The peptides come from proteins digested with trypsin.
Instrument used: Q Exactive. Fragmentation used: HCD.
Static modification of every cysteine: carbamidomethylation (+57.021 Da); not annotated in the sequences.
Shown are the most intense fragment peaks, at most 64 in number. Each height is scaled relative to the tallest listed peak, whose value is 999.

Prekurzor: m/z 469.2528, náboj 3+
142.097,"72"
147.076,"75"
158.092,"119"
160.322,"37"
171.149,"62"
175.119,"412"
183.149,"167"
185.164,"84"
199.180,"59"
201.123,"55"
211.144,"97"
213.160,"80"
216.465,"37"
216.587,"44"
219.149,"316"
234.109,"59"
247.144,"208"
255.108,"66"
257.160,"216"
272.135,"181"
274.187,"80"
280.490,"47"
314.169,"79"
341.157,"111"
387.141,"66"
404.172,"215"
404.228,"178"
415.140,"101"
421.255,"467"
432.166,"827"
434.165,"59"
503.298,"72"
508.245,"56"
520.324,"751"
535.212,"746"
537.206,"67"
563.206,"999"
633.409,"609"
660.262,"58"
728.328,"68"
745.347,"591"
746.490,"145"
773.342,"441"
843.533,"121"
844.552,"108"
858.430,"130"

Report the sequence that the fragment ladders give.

Precursor record: m/z 469.2528 | charge 3+ | neutral mass 1404.737 Da.

y series (read from the C-terminus; start 19.018, water plus a proton):
y1 175.119: +156.101 = R
y2 274.187: +99.068 = V
y3 421.255: +147.068 = F
y4 520.324: +99.069 = V
y5 633.409: +113.085 = L/I
y6 746.490: +113.081 = L/I
Subtract the last y ion from the whole peptide (MH+): 659.25 = unidentified residues

Here is the b series, read from the N-terminus and starting from a proton (1.007):
b2 272.135: +271.128 = maybe D + R; order not shown
b3 432.166: +160.031 = C(+57.02)
b4 563.206: +131.040 = M
b5 660.262: +97.056 = P
b6 773.342: +113.080 = L/I

Putting the steps together: [gap 271.128]CMPLLVFVR. This is not a full sequence. I and L are not distinguished.

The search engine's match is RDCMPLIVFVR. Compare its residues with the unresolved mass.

RD accounts for the 271.128 gap (calc. 271.128).
Peptide mass: 1404.737 Da (calculated).

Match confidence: 0.99
Ion assignments: 563.206 -> b4 | 432.166 -> b3 | 520.324 -> y4 | 535.212 -> a4 | 633.409 -> y5 | 745.347 -> a6 | 421.255 -> y3 | 773.342 -> b6 | 175.119 -> y1 | 219.149 -> internal-VF-28 | 257.160 -> y2-17 | 404.172 -> a3 | 247.144 -> internal-VF | 272.135 -> b2 | 404.228 -> y3-17 | 183.149 -> internal-PL-28 | 746.490 -> y6 | 158.092 -> y1-17 | 415.140 -> b3-17 | 211.144 -> internal-PL | 185.164 -> internal-IV-28 | 213.160 -> internal-IV | 274.187 -> y2 | 503.298 -> y4-17 | 255.108 -> b2-17 | 660.262 -> b5 | 216.587 -> b3(2+)